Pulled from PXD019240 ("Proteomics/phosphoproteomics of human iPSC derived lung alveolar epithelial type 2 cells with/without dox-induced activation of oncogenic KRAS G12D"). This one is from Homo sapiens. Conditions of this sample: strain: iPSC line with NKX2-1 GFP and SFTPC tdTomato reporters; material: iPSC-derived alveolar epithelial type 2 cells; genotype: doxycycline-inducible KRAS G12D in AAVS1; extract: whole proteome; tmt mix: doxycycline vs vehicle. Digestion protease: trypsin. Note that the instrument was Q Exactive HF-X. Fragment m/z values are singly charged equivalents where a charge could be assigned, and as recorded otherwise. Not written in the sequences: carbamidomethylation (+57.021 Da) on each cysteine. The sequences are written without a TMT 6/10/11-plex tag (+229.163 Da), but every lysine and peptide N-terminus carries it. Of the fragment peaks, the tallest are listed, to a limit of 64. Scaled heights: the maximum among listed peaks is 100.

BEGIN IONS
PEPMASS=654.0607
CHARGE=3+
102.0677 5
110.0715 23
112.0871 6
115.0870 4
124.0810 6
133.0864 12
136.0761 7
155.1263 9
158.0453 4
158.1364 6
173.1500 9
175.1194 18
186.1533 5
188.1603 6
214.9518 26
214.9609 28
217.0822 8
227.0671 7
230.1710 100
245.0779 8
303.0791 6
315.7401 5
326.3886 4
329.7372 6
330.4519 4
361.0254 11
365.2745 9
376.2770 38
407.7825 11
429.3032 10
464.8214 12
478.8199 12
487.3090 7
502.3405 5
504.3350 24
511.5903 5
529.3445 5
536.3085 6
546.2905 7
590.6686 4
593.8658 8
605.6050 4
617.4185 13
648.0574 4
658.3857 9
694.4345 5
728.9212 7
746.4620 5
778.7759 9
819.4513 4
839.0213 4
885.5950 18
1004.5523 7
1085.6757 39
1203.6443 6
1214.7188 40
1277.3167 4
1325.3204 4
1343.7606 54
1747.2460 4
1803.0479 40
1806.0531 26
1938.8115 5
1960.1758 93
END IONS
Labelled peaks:
whole tag 230.1710
b2 2+ 329.7372
y1 376.2770
b4 2+ 407.7825
b6 2+ 478.8199
y2-NH3 487.3090
y2 504.3350
y3 617.4185
parent-H2O 3+ 648.0574
b10 2+ 728.9212
y4 746.4620
b5 885.5950
y6 1004.5523
b7 1085.6757
y9 1203.6443
b8 1214.7188
b9 1343.7606
parent 1960.1758
Likeliest peptide: AKVGAAEEELQK (99%)
Mods: only the fixed ones | Error: -0.3 ppm | Species: Homo sapiens | Measured neutral mass: 1959.160 Da